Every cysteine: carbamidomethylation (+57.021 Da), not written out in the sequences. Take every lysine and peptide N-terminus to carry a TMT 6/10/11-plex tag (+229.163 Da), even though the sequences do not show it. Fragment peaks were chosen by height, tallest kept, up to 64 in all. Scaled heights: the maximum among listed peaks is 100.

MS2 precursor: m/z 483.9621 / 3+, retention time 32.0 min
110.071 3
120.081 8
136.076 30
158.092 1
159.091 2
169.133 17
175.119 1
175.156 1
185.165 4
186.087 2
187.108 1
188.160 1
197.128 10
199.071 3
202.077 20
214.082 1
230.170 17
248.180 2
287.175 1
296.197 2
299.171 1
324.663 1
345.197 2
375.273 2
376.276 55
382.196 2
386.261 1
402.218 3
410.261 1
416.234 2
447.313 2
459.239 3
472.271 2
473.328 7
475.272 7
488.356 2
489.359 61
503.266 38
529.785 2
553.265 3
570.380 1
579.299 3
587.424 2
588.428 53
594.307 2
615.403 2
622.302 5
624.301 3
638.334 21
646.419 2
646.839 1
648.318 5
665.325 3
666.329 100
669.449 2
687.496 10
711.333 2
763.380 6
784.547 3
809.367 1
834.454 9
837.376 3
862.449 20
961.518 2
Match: DASYPVVLK
Chance of being right: 85%
Alternatives: none of these, 15%
Formula: C62[13C]8H114N12[15N]2O18; Calculated monoisotopic mass: 1448.8645 Da; Error: +0.0 ppm; Intensity explained: 80%; Bond coverage: 8 of 8; Neutral mass: 1448.864 Da
Peak identities: 136.076 -> Y immonium, 169.133 -> internal PV-CO, 197.128 -> internal PV, 230.170 -> tag ion, 296.197 -> internal PVV, 345.197 -> b1, 376.276 -> y1, 416.234 -> b2, 475.272 -> a3, 489.359 -> y2, 503.266 -> b3, 588.428 -> y3, 638.334 -> a4, 648.318 -> b4-H2O, 666.329 -> b4, 687.496 -> y4, 763.380 -> b5, 784.547 -> y5, 834.454 -> a6, 862.449 -> b6, 961.518 -> b7

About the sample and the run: The biological source of the sample is Chryseobacterium sp. P567. The sample: strain: WX1; material: cells; time: 24 h; medium: doxycycline degradation medium. Proteins were cut into peptides with trypsin. Data were collected with HCD fragmentation on Orbitrap Exploris 480.